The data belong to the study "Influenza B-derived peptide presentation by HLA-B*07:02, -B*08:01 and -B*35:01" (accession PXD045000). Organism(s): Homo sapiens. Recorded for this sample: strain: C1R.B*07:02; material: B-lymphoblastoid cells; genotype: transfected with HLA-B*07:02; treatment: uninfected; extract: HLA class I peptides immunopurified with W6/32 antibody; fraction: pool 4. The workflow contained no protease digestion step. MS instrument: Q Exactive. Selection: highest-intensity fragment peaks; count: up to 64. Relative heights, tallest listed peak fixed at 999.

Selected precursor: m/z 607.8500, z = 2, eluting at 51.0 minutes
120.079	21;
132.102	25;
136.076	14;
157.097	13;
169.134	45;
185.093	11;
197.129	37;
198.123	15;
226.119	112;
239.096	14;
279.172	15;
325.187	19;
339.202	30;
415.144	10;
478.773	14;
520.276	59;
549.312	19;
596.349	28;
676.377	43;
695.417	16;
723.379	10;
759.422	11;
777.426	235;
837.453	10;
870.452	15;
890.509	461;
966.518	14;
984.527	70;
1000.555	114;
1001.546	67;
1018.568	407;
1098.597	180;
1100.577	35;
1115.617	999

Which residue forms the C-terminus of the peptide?
Leucine or isoleucine, symbol L/I.

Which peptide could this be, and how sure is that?
VPQLTRPGSFL, probability 99%

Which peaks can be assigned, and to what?
1115.62	y10
890.51	y8
1018.57	y9
777.43	y7
1098.60	y10-NH3
1000.56	y9-H2O
226.12	internal PQ
1001.55	y9-NH3
520.28	y5
169.13	a2
676.38	y6
197.13	b2
339.20	internal PQL
596.35	internal PQLTR
132.10	y1
120.08	immonium F
549.31	y10-H2O²⁺
325.19	b3
695.42	b6
198.12	internal PQ-CO
279.17	y2
759.42	y7-H2O

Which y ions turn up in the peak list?
y1, y2, y5, y6, y7, y8, y9 and y10.

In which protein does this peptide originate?
Dedicator of cytokinesis protein 7 (DOCK7, Q96N67), residues 1298 to 1308.

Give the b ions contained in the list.
b2, b3 and b6.